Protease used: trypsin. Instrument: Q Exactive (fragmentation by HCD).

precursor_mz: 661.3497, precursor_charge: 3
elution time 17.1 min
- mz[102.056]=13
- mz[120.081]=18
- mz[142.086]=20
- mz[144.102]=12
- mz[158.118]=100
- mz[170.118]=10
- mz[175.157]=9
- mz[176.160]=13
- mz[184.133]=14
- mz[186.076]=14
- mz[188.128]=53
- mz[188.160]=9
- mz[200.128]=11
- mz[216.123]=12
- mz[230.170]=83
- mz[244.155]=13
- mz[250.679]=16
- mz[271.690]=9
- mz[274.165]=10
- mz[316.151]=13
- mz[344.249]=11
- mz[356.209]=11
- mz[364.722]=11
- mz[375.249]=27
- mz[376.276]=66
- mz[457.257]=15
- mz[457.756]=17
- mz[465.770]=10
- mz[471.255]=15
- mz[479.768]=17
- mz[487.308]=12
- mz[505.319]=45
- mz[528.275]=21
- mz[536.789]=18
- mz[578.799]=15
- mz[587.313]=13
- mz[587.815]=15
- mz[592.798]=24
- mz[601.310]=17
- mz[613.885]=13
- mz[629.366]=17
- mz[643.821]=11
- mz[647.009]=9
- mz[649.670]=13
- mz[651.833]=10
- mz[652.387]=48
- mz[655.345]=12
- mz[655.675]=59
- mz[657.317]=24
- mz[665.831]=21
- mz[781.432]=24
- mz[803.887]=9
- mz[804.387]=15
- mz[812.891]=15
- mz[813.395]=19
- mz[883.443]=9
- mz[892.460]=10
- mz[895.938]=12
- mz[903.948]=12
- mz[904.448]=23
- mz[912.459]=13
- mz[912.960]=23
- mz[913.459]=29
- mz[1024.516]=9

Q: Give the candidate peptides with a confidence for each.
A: (+229.16)-RRGETENEEFEK(+229.16), probability 0.99

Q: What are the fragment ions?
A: 102.056: immonium E, 120.081: immonium F, 230.170: intact tag, 244.155: y(2)-H2O++, 271.690: b(2)++, 356.209: b(4)-NH3++, 364.722: b(4)++, 376.276: y(1), 471.255: b(6)-NH3++, 479.768: b(6)++, 487.308: y(2)-H2O, 505.319: y(2), 528.275: b(7)-NH3++, 536.789: b(7)++, 592.798: b(8)-NH3++, 601.310: b(8)++, 652.387: y(3), 655.345: prec-H2O+++, 655.675: prec-NH3+++, 657.317: b(9)-NH3++, 665.831: b(9)++, 781.432: y(4), 803.887: b(11)++, 804.387: b(11)++ M+1, 892.460: y(5)-H2O, 1024.516: y(6)